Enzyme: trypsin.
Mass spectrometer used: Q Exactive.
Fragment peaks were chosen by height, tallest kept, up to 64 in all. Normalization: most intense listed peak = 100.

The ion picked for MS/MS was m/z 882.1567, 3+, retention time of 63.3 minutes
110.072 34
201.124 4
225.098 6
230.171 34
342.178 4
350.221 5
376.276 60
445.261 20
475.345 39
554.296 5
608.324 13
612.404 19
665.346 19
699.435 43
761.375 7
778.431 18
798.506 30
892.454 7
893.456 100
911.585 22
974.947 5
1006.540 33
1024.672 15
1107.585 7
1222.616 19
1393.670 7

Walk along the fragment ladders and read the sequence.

At charge 3+, a precursor m/z of 882.1567 gives a neutral mass of 2643.448 Da.

Beginning at water plus a proton (19.018), read the y ions from the C-terminus:
y1 376.276: +357.258 = K(+229.16)
y2 475.345: +99.069 = V
y3 612.404: +137.059 = H
y4 699.435: +87.031 = S
y5 798.506: +99.071 = V
y6 911.585: +113.079 = L/I
y7 1024.672: +113.087 = L/I
Difference between MH+ and the last y ion: 1619.78 = residues left unassigned

b ions read from the N-terminal end; the starting point is a proton (1.007):
b2 445.261: +444.254 = a mass that would fit N + T, or Q + S, after taking off the terminal +229.16
b3 608.324: +163.063 = Y
b4 665.346: +57.022 = G
b5 778.431: +113.085 = L/I
b6 893.456: +115.025 = D
b7 1006.540: +113.084 = L/I
b8 1107.585: +101.045 = T
b9 1222.616: +115.031 = D
b11 1393.670: +171.054 = a mass that would fit G + N

Between the cleavages of b 1393.670 and y 1024.672, by the precursor mass: 227.12 = a mass that would fit A + R, or L/I + N, or Q + V

Putting the steps together: (444.254 Da)YGLDLTD(171.054 Da)(227.12 Da)LLVSHVK(+229.16). This is not a full sequence. Any L could be I.

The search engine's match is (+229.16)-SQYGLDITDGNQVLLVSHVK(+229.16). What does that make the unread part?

444.254: (+229.16)-SQ, 444.254 by calculation
171.054: GN, 171.064 by calculation
227.12: QV, 227.127 by calculation
Its calculated mass is 2643.464 Da, and the precursor gives 2643.448.

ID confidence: 99%
Identified fragments: 110.072 immonium H, 225.098 internal SH, 230.171 intact tag, 342.178 internal NQV, 350.221 y4 2+, 376.276 y1, 445.261 b2, 475.345 y2, 608.324 b3, 612.404 y3, 665.346 b4, 699.435 y4, 778.431 b5, 798.506 y5, 893.456 b6, 911.585 y6, 1006.540 b7, 1024.672 y7, 1107.585 b8, 1222.616 b9, 1393.670 b11